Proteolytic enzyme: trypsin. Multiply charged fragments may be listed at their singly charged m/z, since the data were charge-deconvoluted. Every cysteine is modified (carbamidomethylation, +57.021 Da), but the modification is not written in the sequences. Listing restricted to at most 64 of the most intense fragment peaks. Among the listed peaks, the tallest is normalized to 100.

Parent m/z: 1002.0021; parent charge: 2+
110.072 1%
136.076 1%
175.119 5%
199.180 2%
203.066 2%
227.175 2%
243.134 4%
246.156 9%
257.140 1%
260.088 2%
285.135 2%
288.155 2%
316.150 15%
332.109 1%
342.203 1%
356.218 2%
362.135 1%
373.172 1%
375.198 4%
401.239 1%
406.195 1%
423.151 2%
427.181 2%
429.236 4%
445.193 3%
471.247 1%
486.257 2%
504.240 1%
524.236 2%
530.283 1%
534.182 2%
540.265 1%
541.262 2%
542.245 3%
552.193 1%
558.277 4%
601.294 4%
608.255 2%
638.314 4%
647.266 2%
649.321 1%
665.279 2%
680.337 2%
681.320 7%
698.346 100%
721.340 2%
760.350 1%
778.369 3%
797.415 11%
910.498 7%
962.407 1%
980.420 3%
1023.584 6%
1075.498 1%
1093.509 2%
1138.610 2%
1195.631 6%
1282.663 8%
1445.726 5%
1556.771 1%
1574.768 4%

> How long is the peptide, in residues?
Peptide length = 18 residues.

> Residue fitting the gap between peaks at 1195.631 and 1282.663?
The distance between the peaks is 87.032, which fits the residue mass of serine (S), 87.032.

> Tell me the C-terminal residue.
R, that is, arginine.

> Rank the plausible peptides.
SDIIEYSGDLLVPPEEAR
Match probability: 99%

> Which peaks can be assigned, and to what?
136.076 -> immonium Y, 175.119 -> y1, 199.180 -> internal II-28, 203.066 -> b2, 227.175 -> internal II, 243.134 -> internal IE, 246.156 -> y2, 260.088 -> internal SGD, 288.155 -> a3, 316.150 -> b3, 342.203 -> internal DII, 356.218 -> internal IIE, 373.172 -> internal SGDL, 375.198 -> y3, 401.239 -> a4, 406.195 -> internal IEY, 423.151 -> internal YSGD, 427.181 -> internal PEEA, 429.236 -> b4, 471.247 -> internal DIIE, 504.240 -> y4, 524.236 -> internal PPEEA, 530.283 -> a5, 540.265 -> b5-18, 558.277 -> b5, 601.294 -> y5, 680.337 -> y6-18, 681.320 -> y6-17, 698.346 -> y6, 721.340 -> b6, 797.415 -> y7, 910.498 -> y8, 962.407 -> b9-18, 980.420 -> b9, 1023.584 -> y9, 1075.498 -> b10-18, 1093.509 -> b10, 1138.610 -> y10, 1195.631 -> y11, 1282.663 -> y12, 1445.726 -> y13, 1556.771 -> y14-18, 1574.768 -> y14